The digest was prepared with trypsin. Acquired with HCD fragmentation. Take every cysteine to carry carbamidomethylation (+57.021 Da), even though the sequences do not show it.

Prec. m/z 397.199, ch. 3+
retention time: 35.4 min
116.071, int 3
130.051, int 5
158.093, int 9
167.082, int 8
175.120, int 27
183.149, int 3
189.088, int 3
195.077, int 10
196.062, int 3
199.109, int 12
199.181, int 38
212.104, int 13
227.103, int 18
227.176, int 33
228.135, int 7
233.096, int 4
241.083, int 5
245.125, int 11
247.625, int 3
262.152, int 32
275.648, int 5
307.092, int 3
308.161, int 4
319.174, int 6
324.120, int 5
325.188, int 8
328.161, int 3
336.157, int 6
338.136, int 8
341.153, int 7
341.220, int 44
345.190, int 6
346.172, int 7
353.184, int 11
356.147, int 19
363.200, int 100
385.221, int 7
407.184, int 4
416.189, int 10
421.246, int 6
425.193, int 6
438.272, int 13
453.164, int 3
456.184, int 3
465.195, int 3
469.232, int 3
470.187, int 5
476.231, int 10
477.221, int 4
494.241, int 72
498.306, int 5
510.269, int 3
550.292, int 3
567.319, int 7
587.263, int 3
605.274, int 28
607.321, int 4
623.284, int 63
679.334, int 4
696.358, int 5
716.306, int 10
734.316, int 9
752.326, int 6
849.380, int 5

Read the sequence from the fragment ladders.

Precursor m/z 397.199, charge 3+, neutral mass 1188.575 Da.

Here is the y series, read from the C-terminus and starting from water plus a proton (19.018):
y1 175.120: +156.102 = R
y2 262.152: +87.032 = S
y3 363.200: +101.048 = T
y4 494.241: +131.041 = M
y5 623.284: +129.043 = E
y6 752.326: +129.042 = E
y7 849.380: +97.054 = P
What is left from the last y ion to MH+: 340.20 = a gap of unknown composition

The b ladder begins at 1.007 (a proton) and is read from the N-terminus:
b2 227.176: +226.169 = tentatively L/I + L/I
b3 341.220: +114.044 = N
b4 438.272: +97.052 = P
b5 567.319: +129.047 = E
b6 696.358: +129.039 = E

Combined: [226.169]NPEEMTSR. These steps give only the mass of each gap.

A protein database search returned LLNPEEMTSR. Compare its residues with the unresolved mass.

The gap of 226.169 is LL, calculated 226.168.
Whole peptide: calculated 1188.581 Da, measured 1188.575.

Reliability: very strong
Labelled peaks:
* 158.093 = y1-NH3
* 175.120 = y1
* 189.088 = int TS
* 199.109 = int PE-CO
* 199.181 = a2
* 212.104 = int NP
* 227.103 = int PE
* 227.176 = b2
* 228.135 = int LN
* 233.096 = int MT
* 245.125 = y2-NH3
* 247.625 = y4++
* 262.152 = y2
* 325.188 = int LNP
* 338.136 = int PEE-H2O
* 341.220 = b3
* 345.190 = y3-H2O
* 346.172 = y3-NH3
* 356.147 = int PEE
* 363.200 = y3
* 416.189 = y7-H2O++
* 421.246 = b4-NH3
* 425.193 = y7++
* 438.272 = b4
* 470.187 = int NPEE
* 476.231 = y4-H2O
* 494.241 = y4
* 550.292 = b5-NH3
* 567.319 = b5
* 605.274 = y5-H2O
* 623.284 = y5
* 679.334 = b6-NH3
* 696.358 = b6
* 734.316 = y6-H2O
* 752.326 = y6
* 849.380 = y7